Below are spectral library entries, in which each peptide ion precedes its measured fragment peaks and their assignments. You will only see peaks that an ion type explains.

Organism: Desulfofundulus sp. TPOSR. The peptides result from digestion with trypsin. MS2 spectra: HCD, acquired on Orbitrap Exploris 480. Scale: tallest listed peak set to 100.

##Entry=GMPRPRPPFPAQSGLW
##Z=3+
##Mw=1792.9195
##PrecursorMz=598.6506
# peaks
101.072 : 4 imm(Q)
120.082 : 7 imm(F)
159.093 : 28 imm(W)
205.098 : 56 y1+
318.185 : 6 y2+
442.225 : 4 b4+
592.980 : 6 precursor-NH3+++
602.826 : 11 b11++
666.859 : 9 b12++
667.355 : 13 b12++ iso1
695.381 : 5 b6+
701.368 : 4 b13-H2O++
710.370 : 10 b13++
730.373 : 7 b14-NH3++
738.884 : 100 b14++
795.428 : 92 b15++
905.454 : 4 y8+
1019.534 : 4 b9-NH3+
END
Estimated probability: 99%

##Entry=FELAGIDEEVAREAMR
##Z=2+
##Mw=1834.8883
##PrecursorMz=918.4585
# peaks
102.054 : 38 imm(E)
120.081 : 19 imm(F)
175.120 : 32 y1+
249.125 : 11 a2+
277.119 : 38 b2+
306.162 : 4 y2+
377.199 : 19 y3+
390.204 : 19 b3+
461.241 : 5 b4+
481.251 : 14 y8++
506.242 : 7 y4+
518.262 : 10 b5+
545.771 : 100 y9++
631.347 : 5 b6+
645.316 : 5 y5-NH3+
659.822 : 3 y11++
688.343 : 6 y12++
688.838 : 6 y12++ iso1
716.356 : 9 y6-NH3+
723.860 : 10 y13++
746.377 : 6 b7+
780.400 : 42 y14++
780.901 : 49 y14++ iso1
815.418 : 5 y7-NH3+
832.448 : 7 y7+
844.928 : 4 y15++
909.445 : 14 precursor-H2O++
909.947 : 27 precursor-NH3++
944.471 : 5 y8-NH3+
961.482 : 6 y8+
1073.512 : 7 y9-NH3+
1090.527 : 12 y9+
1188.538 : 22 y10-NH3+
1205.574 : 6 y10+
1301.611 : 4 y11-NH3+
1358.658 : 17 y12-NH3+
1375.672 : 5 y12+
1429.698 : 10 y13-NH3+
1459.714 : 7 b13+
1661.779 : 8 b15+
1662.770 : 12 b15+ iso1
END
Estimated probability: 99%

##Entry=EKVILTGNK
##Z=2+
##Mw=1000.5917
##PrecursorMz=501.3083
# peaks
102.055 : 3 a1+
129.103 : 100 y1-H2O+
130.087 : 5 y1-NH3+
147.113 : 10 y1+
185.166 : 4 int(VI-CO)
213.161 : 5 int(VI)
215.141 : 3 int(LT)
240.135 : 69 b2-H2O+
244.131 : 3 y2-NH3+
258.145 : 11 b2+
261.156 : 7 y2+
273.120 : 3 int(TGN)
318.178 : 19 y3+
326.246 : 2 int(VIL)
339.204 : 26 b3-H2O+
357.214 : 23 b3+
371.231 : 2 b7++
401.219 : 2 y4-H2O+
402.201 : 4 y4-NH3+
419.227 : 42 y4+
428.273 : 2 y8-NH3++
436.784 : 12 y8++
452.289 : 15 b4-H2O+
470.300 : 5 b4+
492.301 : 34 precursor-H2O++
492.795 : 14 precursor-NH3++
514.303 : 3 y5-H2O+
515.288 : 4 y5-NH3+
532.311 : 57 y5+
565.373 : 4 b5-H2O+
627.381 : 3 y6-H2O+
645.396 : 75 y6+
726.461 : 3 y7-H2O+
727.444 : 3 y7-NH3+
744.464 : 79 y7+
855.497 : 3 b8+
END
Estimated probability: 99%

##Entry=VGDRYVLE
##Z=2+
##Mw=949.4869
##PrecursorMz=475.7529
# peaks
102.056 : 13 imm(E)
129.103 : 23 a2+
130.051 : 16 y1-H2O+
136.077 : 4 imm(Y)
148.061 : 57 y1+
261.146 : 30 y2+
428.229 : 11 b4+
563.295 : 9 a5+
591.291 : 34 b5+
662.366 : 47 a6+
690.361 : 100 b6+
775.449 : 24 a7+
794.410 : 9 y6+
803.444 : 43 b7+
833.415 : 4 y7-H2O+
851.431 : 46 y7+
END
Estimated probability: 99%